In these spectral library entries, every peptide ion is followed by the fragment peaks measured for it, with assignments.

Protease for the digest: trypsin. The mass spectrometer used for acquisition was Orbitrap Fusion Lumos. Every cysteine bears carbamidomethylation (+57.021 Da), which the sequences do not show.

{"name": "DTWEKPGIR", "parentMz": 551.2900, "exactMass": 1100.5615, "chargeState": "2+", "mzs": [442.278,699.414,159.092,570.373,443.253,885.492,493.775,129.102,385.151,240.135,189.087,933.488,127.087,175.119,542.284,141.102,1004.523,169.097,316.130,155.082,136.076,217.082,655.791,727.348,961.448,425.251,288.135,144.066,634.341,185.165,403.161,434.737,888.477,598.279,733.409,360.236,590.289,862.451,242.114,681.404,147.113,159.113,748.842,187.087,369.178,224.103,874.417,213.160,260.140,299.103,110.071,345.223,481.229,302.135,501.246,689.381,364.178,420.739,475.261,203.103,682.392,357.157,562.761,563.298], "intensities": [1.00,0.76,0.71,0.57,0.35,0.35,0.22,0.19,0.19,0.18,0.18,0.17,0.16,0.15,0.15,0.14,0.13,0.13,0.11,0.10,0.10,0.10,0.10,0.10,0.09,0.08,0.08,0.08,0.08,0.07,0.07,0.07,0.07,0.06,0.06,0.06,0.06,0.06,0.06,0.06,0.06,0.05,0.05,0.05,0.05,0.05,0.05,0.05,0.05,0.05,0.05,0.05,0.05,0.05,0.05,0.05,0.04,0.04,0.04,0.04,0.04,0.04,0.04,0.04], "ann": ["y4","y6","W immonium","y5","y7^2","y7","y8^2","","b3-H2O","","a2","","internal PG-CO","y1","parent-H2O^2","","","","internal WE","internal PG","","b2","","","","y4-NH3","internal TW","","","","b3","y7-NH3^2","","","","","","","","y6-H2O","","","","","","","","","internal TW-CO","","","y3","","","","","","","","","y6-NH3","","",""]}
Reliability: 0.99

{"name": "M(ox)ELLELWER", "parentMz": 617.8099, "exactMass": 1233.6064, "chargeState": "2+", "mzs": [120.080,129.102,561.302,845.449,136.075,732.366,175.118,958.532,244.165,147.112,215.139,390.169,806.398,187.144,159.091,603.325,807.427,197.128,199.107,277.085,906.501,201.123,130.086,217.081,719.369,1097.563,185.165,199.180,229.117,173.128,249.090,490.240,310.212,171.112,629.294,189.087,183.149,666.428,1087.565,1009.517,213.159,277.118,326.171,1018.486,549.286,774.383,258.145,178.283,227.102,169.133,240.135,185.091,742.377,304.162,177.101,213.087,143.118,217.134,130.065,187.107,476.287,808.441,298.141,227.174], "intensities": [1.00,0.53,0.52,0.51,0.50,0.46,0.43,0.42,0.33,0.33,0.26,0.26,0.25,0.24,0.24,0.24,0.23,0.22,0.20,0.19,0.18,0.18,0.18,0.18,0.17,0.17,0.17,0.14,0.14,0.14,0.14,0.14,0.14,0.13,0.13,0.13,0.12,0.11,0.11,0.11,0.11,0.11,0.11,0.11,0.11,0.11,0.11,0.11,0.11,0.10,0.10,0.10,0.10,0.10,0.10,0.10,0.09,0.09,0.09,0.09,0.09,0.09,0.08,0.08], "ann": ["","","","y6","","y5","y1","y7","","","","b3","","","W immonium","y4","","","","b2","","","","","","","","","","","a2","y3","","","","","","","","","","","b3-CH4SO","","","","","","","","","","","y2","","b2-CH4SO","","","","","","","",""]}
Reliability: 0.99